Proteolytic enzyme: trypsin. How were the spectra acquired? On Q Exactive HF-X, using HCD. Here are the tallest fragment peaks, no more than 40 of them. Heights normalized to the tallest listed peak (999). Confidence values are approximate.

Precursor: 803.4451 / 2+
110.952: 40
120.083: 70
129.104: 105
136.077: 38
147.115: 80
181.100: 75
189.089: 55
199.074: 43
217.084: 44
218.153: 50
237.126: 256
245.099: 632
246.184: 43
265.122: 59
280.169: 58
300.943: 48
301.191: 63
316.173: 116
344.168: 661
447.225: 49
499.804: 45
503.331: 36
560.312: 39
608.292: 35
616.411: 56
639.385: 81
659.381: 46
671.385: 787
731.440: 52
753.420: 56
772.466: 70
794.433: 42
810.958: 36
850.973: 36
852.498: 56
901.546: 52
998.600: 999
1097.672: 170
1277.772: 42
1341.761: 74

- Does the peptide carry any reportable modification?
  Modified: yes (oxidation on M4).

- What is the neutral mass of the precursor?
  1604.876 Da, obtained as 2 × (m/z − 1.00728).

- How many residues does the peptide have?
  Length: 15 residues.

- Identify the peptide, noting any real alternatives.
  TYPM[Oxidation]VPGIDLSGIVK [99%]

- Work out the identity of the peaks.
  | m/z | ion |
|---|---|
| 998.60 | y(10) |
| 671.39 | y(13)²⁺ |
| 344.17 | b(3)-H2O |
| 245.10 | int PM[Oxidation] |
| 237.13 | a(2) |
| 1097.67 | y(11) |
| 129.10 | y(1)-H2O |
| 639.39 | y(13)-CH4SO²⁺ |
| 147.12 | y(1) |
| 1341.76 | y(13) |
| 265.12 | b(2) |
| 616.41 | y(6) |
| 731.44 | y(7) |
| 901.55 | y(9) |
| 499.80 | y(10)²⁺ |
| 246.18 | y(2) |
| 794.43 | prec-H2O²⁺ |
| 1277.77 | y(13)-CH4SO |
| 136.08 | immonium Y |
| 503.33 | y(5) |

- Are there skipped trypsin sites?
  It has none.

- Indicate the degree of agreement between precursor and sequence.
  theoretical_mz=803.4315; error=+17.0 ppm.

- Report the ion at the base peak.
  Identity of m/z 998.600: y(10) - the last 10 residues (PGIDLSGIVK), charge 1+.